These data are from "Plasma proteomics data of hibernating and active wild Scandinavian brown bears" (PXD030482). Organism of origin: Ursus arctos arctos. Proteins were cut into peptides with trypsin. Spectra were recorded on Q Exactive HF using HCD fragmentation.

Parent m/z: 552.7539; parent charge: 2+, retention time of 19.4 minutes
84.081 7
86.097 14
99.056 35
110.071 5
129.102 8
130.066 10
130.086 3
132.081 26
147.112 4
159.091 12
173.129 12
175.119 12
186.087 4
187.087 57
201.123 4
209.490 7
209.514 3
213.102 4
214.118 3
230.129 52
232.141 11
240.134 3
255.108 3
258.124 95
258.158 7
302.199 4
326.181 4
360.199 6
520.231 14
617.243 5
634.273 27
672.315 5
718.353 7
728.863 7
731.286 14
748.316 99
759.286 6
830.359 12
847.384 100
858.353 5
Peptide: AWVNNC(+57.02)QGR
Probability correct: 99%
Calculated monoisotopic mass: 1103.4931 Da; Precursor mass error: +0.2 ppm; Explained intensity: 65%; Source protein: Glycosyl hydrolases family 22 (GH22) domain-containing protein (LOC123794798, A0A452SSC5); Residues: 129-137; Precursor neutral mass: 1103.493 Da; Stretches of unproven order: A1-W2
Peak labels:
imm. W	159.091
y1+	175.119
QG internal	186.087
VN internal	214.118
a2+	230.129
y2+	232.141
b2+	258.124
y3+	360.199
y4+	520.231
y5-NH3+	617.243
y5+	634.273
y6-NH3+	731.286
y6+	748.316
y7-NH3+	830.359
y7+	847.384